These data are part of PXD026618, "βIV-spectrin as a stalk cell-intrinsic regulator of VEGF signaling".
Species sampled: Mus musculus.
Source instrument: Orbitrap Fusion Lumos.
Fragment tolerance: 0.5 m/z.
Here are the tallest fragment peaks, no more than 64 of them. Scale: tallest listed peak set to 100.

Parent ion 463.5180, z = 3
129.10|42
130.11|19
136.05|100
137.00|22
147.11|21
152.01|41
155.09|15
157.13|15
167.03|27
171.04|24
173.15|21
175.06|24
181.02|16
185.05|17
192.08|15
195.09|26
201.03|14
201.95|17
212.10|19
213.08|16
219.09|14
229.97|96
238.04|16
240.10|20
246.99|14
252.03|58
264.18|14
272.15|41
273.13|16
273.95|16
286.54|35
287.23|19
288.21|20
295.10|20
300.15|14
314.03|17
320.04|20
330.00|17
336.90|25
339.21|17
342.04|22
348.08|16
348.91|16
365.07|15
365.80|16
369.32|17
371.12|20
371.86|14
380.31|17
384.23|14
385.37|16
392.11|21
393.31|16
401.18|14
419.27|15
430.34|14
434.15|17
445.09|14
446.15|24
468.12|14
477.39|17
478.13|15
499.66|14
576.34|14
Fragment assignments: 229.97 a2, 272.15 y2, 175.06 y1, 576.34 y4
Candidate sequences:
1. QEPPS(ph)PPHS(ph)PR (fairly high, 95%)
Chemical formula: C53H83N17O23P2 | Monoisotopic mass: 1387.5323 Da | Explained intensity: 12% | Bonds covered: 3 of 10 | Source protein: Heat shock factor protein 1 (Hsf1, P38532) | Species: Mus musculus | Precursor neutral mass: 1387.532 Da | Residues the ladder does not order: Q1-P7, H8-S9